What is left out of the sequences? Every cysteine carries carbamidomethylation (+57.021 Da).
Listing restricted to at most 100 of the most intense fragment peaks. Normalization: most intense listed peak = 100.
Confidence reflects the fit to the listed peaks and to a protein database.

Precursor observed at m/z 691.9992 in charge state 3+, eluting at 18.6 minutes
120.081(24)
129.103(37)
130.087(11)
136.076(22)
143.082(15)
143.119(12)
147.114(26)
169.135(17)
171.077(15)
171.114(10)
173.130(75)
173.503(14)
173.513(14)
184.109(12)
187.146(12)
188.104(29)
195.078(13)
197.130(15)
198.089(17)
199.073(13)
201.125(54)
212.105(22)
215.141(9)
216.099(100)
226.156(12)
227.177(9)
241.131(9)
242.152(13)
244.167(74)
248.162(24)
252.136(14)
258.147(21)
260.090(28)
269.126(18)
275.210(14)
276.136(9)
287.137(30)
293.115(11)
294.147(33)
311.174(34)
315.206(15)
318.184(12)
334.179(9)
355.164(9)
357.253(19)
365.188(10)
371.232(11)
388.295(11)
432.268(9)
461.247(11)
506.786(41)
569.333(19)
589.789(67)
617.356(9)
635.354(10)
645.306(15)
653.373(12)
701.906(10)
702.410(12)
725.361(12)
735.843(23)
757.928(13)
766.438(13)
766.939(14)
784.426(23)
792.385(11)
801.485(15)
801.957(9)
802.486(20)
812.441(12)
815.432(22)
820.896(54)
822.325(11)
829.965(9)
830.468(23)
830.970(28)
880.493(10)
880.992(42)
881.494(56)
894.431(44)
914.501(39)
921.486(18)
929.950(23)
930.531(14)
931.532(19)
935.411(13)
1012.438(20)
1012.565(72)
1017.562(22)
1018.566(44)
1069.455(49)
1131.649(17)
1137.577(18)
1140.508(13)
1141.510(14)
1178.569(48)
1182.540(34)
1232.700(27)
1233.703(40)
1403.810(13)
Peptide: NTAFGLYEPCHGSAPDLPK
Match probability: 99%
Formula: C92H136N24O29S
Precursor error: +6.4 ppm
Intensity explained: 36%
Backbone bonds with an ion: 12 of 18
From protein: 3-isopropylmalate dehydrogenase (LEU2, P04173)
Protein positions: 278-296
Species: Saccharomyces cerevisiae
Matched peaks:
120.081 → imm. F
129.103 → y1-H2O+
130.087 → y1-NH3+
136.076 → imm. Y
147.114 → y1+
188.104 → a2+
198.089 → b2-H2O+
199.073 → b2-NH3+
216.099 → b2+
226.156 → y2-H2O+
244.167 → y2+
269.126 → b3-H2O+
276.136 → internal AFG
287.137 → b3+
318.184 → internal FGL
334.179 → internal GLY
357.253 → y3+
461.247 → y9++
569.333 → y5+
589.789 → y11++
645.306 → y12-H2O++
735.843 → y13++
784.426 → y8+
792.385 → y14++
820.896 → y15++
894.431 → y16++
921.486 → y9+
929.950 → y17++
1178.569 → y11+
Apparently also in the isolation window: SLGLVVSVNAEPAK, 2+, precursor 692.40. Ions: b2+ 201.125, b3+ 258.147, y3+ 315.206, b4+ 371.232, y8+ 815.432, y9+ 914.501

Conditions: In terms of species, the sample is from Saccharomyces cerevisiae. Experimental condition: method: nano C18 LC, Orbitrap Fusion DDA, label-free. The protease here was trypsin. Precursors were fragmented using HCD.